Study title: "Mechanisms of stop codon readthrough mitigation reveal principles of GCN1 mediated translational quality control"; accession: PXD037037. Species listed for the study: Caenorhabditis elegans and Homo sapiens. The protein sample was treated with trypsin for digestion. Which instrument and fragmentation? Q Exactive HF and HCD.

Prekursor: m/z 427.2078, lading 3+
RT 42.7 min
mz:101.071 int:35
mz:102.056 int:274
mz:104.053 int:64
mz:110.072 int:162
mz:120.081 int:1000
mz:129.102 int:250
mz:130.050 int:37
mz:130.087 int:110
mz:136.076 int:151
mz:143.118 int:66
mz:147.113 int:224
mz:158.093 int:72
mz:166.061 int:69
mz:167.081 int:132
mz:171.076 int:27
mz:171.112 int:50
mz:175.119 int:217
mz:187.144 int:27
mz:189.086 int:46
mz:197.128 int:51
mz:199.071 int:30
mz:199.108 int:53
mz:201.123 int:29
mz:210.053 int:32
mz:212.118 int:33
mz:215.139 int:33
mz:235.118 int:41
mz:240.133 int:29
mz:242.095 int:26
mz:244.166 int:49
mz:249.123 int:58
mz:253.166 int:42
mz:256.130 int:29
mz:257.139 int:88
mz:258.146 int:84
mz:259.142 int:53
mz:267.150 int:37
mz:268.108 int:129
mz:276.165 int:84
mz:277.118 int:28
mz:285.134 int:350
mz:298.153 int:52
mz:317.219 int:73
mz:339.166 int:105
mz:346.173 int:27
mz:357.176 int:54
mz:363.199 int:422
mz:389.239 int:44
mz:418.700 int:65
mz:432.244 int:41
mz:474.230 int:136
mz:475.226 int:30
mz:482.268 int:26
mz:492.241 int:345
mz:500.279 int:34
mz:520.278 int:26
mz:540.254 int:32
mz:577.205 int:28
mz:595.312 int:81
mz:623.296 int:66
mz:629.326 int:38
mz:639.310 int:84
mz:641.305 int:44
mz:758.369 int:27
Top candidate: FHPTGTFESTR, 99%
Chemical formula: C57H82N16O18
Matched intensity: 61%
Backbone bonds with an ion: 7 of 10
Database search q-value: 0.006
Residues the ladder does not order: F1-H2, P3-G5
Marked peaks: [(120.081, "imm(F)"), (363.199, "y3"), (285.134, "b2"), (492.241, "y4"), (102.056, "imm(E)"), (175.119, "y1"), (110.072, "imm(H)"), (474.230, "y4-H2O"), (257.139, "a2"), (639.310, "y5"), (276.165, "y2"), (158.093, "y1-NH3"), (623.296, "b6-H2O"), (249.123, "internal-TF"), (357.176, "internal-PTGT"), (199.108, "internal-PT"), (259.142, "y2-NH3"), (171.112, "internal-PT-CO"), (189.086, "internal-ST"), (641.305, "b6"), (235.118, "internal-HP"), (540.254, "b5"), (256.130, "internal-PTG"), (277.118, "internal-FE"), (346.173, "y3-NH3"), (171.076, "internal-ST-H2O")]
Likely also present: LRETEEMLEK [z=3] - y1 147.113, y3 389.239, b4 500.279, y4 520.278, b5 629.326, b6 758.369